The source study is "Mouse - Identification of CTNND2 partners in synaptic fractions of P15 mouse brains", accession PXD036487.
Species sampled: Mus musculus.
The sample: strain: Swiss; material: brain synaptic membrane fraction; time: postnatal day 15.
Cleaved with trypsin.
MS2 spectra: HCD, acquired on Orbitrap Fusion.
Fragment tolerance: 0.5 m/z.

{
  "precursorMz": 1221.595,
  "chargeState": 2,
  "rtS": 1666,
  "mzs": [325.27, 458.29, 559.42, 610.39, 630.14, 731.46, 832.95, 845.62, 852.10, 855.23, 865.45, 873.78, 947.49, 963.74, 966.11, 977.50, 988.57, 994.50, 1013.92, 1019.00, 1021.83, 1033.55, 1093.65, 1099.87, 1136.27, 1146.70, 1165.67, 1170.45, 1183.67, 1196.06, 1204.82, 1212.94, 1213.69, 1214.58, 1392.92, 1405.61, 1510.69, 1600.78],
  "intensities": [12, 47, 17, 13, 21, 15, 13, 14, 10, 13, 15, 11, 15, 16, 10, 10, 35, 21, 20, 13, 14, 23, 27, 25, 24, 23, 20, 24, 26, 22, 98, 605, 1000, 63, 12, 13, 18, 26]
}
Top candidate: QKEAGLSQSHDDLSNTTATPSVR (0.90)
Chemical formula: C99H164N32O40
Bond coverage: 7 of 22
Neutral mass: 2441.175 Da
Order not shown by the fragments: Q1-K2, E3-Q8, S9-D12, S14-T16, T17-A18, P20-R23
Marked peaks:
y4: 458.29
y5: 559.42
y7: 731.46
y10: 1033.55
y21²⁺: 1093.65
y11: 1146.70
p-H2O²⁺: 1212.94
y15: 1600.78